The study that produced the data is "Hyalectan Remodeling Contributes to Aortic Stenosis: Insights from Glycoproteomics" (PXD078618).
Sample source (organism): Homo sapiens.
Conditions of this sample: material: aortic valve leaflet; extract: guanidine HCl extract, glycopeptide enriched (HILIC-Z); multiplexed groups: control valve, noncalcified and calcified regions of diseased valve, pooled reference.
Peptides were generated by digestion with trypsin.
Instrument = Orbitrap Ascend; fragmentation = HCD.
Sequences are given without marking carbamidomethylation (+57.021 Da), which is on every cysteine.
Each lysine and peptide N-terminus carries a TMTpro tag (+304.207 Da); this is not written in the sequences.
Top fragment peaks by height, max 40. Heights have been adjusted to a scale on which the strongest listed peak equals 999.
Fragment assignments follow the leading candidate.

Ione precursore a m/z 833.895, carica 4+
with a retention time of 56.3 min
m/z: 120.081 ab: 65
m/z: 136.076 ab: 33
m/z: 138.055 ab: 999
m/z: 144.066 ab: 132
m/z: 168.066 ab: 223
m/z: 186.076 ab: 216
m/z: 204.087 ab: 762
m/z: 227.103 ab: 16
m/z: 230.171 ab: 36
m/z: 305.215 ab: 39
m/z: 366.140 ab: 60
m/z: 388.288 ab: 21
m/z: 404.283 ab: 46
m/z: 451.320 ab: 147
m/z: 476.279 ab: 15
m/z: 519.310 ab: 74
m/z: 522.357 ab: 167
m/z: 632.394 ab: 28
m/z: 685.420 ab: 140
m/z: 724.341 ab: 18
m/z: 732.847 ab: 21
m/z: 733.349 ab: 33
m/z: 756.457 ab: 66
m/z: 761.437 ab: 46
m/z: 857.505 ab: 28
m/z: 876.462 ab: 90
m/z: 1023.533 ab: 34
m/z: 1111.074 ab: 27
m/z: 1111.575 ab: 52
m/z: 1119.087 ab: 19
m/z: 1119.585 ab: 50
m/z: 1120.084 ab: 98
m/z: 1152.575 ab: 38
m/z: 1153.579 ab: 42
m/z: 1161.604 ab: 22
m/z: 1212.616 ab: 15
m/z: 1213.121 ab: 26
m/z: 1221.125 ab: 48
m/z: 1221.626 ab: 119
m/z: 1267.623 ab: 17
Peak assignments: -
Sequence: no reliable match